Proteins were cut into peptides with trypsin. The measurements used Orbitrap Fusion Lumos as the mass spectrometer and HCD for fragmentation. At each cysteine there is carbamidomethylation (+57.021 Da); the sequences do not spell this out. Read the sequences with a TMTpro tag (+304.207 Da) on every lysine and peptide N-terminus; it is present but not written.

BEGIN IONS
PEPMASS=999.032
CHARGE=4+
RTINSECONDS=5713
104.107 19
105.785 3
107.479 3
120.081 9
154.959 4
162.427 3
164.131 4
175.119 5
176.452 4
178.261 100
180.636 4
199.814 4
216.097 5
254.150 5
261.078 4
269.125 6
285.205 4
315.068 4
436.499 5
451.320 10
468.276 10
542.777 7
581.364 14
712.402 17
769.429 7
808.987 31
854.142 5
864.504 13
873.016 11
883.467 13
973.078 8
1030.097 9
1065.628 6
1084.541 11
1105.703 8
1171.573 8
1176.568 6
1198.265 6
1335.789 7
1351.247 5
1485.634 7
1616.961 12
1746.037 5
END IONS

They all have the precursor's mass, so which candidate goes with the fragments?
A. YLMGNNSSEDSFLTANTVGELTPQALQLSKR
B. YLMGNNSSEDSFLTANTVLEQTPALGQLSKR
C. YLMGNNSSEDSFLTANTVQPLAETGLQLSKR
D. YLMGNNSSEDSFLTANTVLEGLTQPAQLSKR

C - YLMGNNSSEDSFLTANTVQPLAETGLQLSKR.

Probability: 99%
Ion assignments:
808.987: y12++
712.402: b3
581.364: b2
864.504: y13-NH3++
883.467: b5
1616.961: y12
1084.541: b7
873.016: y13++
468.276: b1
120.081: Imm-F
1030.097: y16++
1105.703: y7
973.078: y15++
1171.573: b8
1485.634: b11-NH3
1335.789: y9
769.429: b4
175.119: y1
216.097: int. NT